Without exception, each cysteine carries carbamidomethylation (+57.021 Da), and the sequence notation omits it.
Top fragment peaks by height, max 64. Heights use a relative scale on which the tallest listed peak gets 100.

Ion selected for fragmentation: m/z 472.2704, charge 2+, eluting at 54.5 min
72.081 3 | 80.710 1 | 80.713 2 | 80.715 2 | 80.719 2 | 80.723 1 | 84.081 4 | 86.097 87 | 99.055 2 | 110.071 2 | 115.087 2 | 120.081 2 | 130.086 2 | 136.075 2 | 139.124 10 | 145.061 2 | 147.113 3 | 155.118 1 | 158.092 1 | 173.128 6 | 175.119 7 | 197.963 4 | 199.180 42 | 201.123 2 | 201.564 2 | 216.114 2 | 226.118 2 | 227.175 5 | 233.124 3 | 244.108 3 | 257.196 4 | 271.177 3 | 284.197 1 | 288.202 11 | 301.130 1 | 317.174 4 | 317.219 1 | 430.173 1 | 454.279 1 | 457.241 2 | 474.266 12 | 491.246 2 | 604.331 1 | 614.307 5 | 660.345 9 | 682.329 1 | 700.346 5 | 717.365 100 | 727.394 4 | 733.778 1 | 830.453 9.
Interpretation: LIGWGEIR (almost certain, 99%)
Chemical formula: C44H70N12O11; Intensity explained: 77%; Bonds covered: 6 of 7; From protein: protein-synthesizing GTPase (A0A3Q0KJF0); Measured neutral mass: 942.526 Da; Order taken from the database: G5-E6
Fragment matches: 175.119 -> y1+; 288.202 -> y2+; 474.266 -> y4+; 660.345 -> y5+; 717.365 -> y6+; 830.453 -> y7+; 227.175 -> b2+; 284.197 -> b3+; 158.092 -> y1-NH3+; 271.177 -> y2-NH3+; 457.241 -> y4-NH3+; 700.346 -> y6-NH3+; 199.180 -> a2+; 216.114 -> GW-CO internal; 244.108 -> GW internal; 301.130 -> GWG internal; 430.173 -> GWGE internal; 86.097 -> immonium L/I
Another precursor seems to contribute: GSSLDDLICHGLK/3 at m/z 472.24, with 145.061 -> b2+; 147.113 -> y1+; 317.219 -> y3+; 454.279 -> y4+; 614.307 -> y5+; 727.394 -> y6+

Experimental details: The material is from Schistosoma mansoni. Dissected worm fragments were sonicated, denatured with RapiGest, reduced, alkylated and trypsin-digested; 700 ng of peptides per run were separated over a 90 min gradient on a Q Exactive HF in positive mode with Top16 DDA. Protein digestion was performed with trypsin. Instrument for these spectra: Q Exactive HF.